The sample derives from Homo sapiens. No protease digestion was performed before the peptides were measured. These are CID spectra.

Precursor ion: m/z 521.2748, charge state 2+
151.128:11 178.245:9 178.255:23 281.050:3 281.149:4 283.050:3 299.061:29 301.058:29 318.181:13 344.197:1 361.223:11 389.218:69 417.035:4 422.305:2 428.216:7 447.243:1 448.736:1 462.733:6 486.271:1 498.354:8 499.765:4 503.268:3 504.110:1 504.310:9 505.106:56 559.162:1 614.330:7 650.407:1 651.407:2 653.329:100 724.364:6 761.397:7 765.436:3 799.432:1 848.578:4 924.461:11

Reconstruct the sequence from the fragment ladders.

The precursor at m/z 521.2748, charge 2+, has a neutral mass of 1040.535 Da.

We read the y series from the C-terminus, starting from water plus a proton (19.018):
y2 281.149: +262.131 = maybe V + Y; order not shown
y3 428.216: +147.067 = F
y5 653.329: +225.113 = maybe P + Q; order not shown
y6 724.364: +71.035 = A
Last y ion to MH+: 317.18 = residues not identified by this step

b series read N-terminus first; origin at a proton (1.007):
b? 318.181: +317.174 = residues not identified by this step
b? 389.218: +71.037 = A
b? 486.271: +97.053 = P
b? 614.330: +128.059 = Q
b? 761.397: +147.067 = F
b? 924.461: +163.064 = Y
End of the b ladder to MH+ - H2O: 99.07 = V

These singly charged ions give only part of the sequence: <317.174>APQFYV.

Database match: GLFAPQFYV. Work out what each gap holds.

- GLF: calculated 317.174, observed 317.174
Peptide mass: 1040.533 Da (calculated).

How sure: 0.99
Matched peaks:
281.149 y2+
428.216 y3+
653.329 y5+
724.364 y6+
318.181 b3+
389.218 b4+
486.271 b5+
614.330 b6+
761.397 b7+
924.461 b8+
361.223 a4+